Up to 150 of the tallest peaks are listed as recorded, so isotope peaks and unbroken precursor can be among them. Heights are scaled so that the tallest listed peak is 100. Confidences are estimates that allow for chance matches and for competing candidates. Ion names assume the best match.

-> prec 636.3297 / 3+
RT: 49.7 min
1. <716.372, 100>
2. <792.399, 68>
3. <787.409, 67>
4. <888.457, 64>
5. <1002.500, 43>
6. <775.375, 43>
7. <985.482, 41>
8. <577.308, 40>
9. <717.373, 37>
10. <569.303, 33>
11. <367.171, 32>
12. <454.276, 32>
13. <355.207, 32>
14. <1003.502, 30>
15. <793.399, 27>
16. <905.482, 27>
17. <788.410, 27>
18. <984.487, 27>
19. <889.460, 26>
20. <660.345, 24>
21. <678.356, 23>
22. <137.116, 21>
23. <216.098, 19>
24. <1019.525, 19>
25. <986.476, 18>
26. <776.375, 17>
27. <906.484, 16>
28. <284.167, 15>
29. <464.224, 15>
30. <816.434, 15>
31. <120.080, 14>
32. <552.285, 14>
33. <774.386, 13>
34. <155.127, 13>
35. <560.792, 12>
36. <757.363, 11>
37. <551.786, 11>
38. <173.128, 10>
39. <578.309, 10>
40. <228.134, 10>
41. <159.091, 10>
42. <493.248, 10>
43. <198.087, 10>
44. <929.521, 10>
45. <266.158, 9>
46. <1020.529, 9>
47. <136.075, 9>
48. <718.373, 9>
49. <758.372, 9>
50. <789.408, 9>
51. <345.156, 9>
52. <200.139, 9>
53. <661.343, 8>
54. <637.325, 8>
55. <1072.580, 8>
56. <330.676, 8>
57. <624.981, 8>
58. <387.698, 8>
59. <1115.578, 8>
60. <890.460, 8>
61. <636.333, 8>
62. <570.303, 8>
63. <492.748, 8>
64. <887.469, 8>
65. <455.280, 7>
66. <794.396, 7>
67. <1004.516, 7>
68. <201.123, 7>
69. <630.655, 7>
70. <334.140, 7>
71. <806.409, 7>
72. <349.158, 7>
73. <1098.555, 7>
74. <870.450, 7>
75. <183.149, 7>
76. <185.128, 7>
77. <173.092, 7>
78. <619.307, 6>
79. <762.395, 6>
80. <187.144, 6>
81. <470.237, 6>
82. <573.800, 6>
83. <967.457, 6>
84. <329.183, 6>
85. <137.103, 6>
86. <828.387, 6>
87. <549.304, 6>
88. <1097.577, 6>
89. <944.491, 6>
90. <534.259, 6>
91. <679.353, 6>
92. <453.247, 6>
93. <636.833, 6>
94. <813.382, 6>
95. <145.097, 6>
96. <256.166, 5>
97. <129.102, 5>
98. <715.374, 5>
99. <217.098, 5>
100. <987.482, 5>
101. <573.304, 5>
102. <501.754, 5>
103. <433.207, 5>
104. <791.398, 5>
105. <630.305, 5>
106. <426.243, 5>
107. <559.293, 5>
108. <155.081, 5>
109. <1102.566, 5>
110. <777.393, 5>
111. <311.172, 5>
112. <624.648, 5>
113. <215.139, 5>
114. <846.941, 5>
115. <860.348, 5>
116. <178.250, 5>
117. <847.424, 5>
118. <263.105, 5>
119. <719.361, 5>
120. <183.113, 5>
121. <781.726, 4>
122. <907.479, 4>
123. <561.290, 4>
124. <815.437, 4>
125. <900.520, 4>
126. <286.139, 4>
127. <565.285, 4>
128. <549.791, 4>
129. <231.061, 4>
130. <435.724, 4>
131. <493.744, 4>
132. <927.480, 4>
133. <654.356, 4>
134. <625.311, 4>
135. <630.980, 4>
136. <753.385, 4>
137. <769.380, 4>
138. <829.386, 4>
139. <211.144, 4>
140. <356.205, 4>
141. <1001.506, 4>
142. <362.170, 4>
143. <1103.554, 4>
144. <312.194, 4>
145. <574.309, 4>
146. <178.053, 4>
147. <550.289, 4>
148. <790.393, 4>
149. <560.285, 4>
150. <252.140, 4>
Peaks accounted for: 155.127 -> y1, 284.167 -> y2, 355.207 -> y3, 454.276 -> y4, 569.303 -> y5, 716.372 -> y6, 787.409 -> y7, 888.457 -> y8, 1002.500 -> y9, 501.754 -> y9 2+, 1115.578 -> y10, 252.140 -> b2, 367.171 -> b3, 464.224 -> b4, 577.308 -> b5, 678.356 -> b6, 792.399 -> b7, 905.482 -> b8, 453.247 -> b8 2+, 1019.525 -> b9, 560.792 -> b10 2+, 137.116 -> y1-H2O, 266.158 -> y2-H2O, 870.450 -> y8-H2O, 435.724 -> y8-H2O 2+, 984.487 -> y9-H2O, 985.482 -> y9-NH3, 492.748 -> y9-H2O 2+, 1097.577 -> y10-H2O, 1098.555 -> y10-NH3, 762.395 -> y14-NH3 2+, 349.158 -> b3-H2O, 559.293 -> b5-H2O, 560.285 -> b5-NH3, 660.345 -> b6-H2O, 330.676 -> b6-H2O 2+, 774.386 -> b7-H2O, 775.375 -> b7-NH3, 387.698 -> b7-H2O 2+, 887.469 -> b8-H2O, 1102.566 -> b10-H2O, 1103.554 -> b10-NH3, 551.786 -> b10-H2O 2+, 630.655 -> p-NH3 3+, 636.333 -> p 3+, 145.097 -> internal TA-CO, 155.081 -> internal TA-H2O, 173.092 -> internal TA, 183.149 -> internal PL-CO, 187.144 -> internal LT-CO, 198.087 -> internal TN-H2O, 200.139 -> internal NL-CO, 211.144 -> internal PL, 215.139 -> internal LT, 216.098 -> internal TN, 228.134 -> internal NL, 231.061 -> internal DD, 263.105 -> internal FD, 286.139 -> internal DVA, 311.172 -> internal LTN-H2O, 312.194 -> internal PLT, 329.183 -> internal LTN, 334.140 -> internal AFD, 362.170 -> internal FDV, 433.207 -> internal AFDV, 120.080 -> Imm-F, 217.098 -> internal TN isotope, 455.280 -> y4 isotope, 552.285 -> b10-H2O 2+ isotope, 561.290 -> b10 2+ isotope, 570.303 -> y5 isotope, 578.309 -> b5 isotope, 661.343 -> b6-H2O isotope, 679.353 -> b6 isotope, 717.373 -> y6 isotope, 718.373 -> y6 2nd isotope, 776.375 -> b7-NH3 isotope, 788.410 -> y7 isotope, 789.408 -> y7 2nd isotope, 793.399 -> b7 isotope, 794.396 -> b7 2nd isotope, 889.460 -> y8 isotope, 890.460 -> y8 2nd isotope, 906.484 -> b8 isotope, 1003.502 -> y9 isotope, 1020.529 -> b9 isotope
Best candidate: K[+8.0142]DDPLTNLNTAFDVAEK[+8.0142], probability 99%
Calculated monoisotopic mass: 1905.9655 Da | Bonds covered: 15 of 16 | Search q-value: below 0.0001

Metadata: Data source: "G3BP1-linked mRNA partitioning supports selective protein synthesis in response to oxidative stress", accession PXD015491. Organism of origin: Homo sapiens. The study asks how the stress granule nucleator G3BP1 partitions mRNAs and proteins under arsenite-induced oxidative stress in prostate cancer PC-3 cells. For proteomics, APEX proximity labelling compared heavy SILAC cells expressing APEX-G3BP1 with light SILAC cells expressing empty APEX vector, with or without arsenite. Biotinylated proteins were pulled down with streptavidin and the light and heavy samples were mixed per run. Sample details: strain: PC-3; material: cells; extract: streptavidin pull-down of APEX-biotinylated proteins; silac mix: light empty-vector APEX control and heavy APEX-G3BP1. enzyme=trypsin. Which instrument and fragmentation? Orbitrap Fusion Lumos and HCD.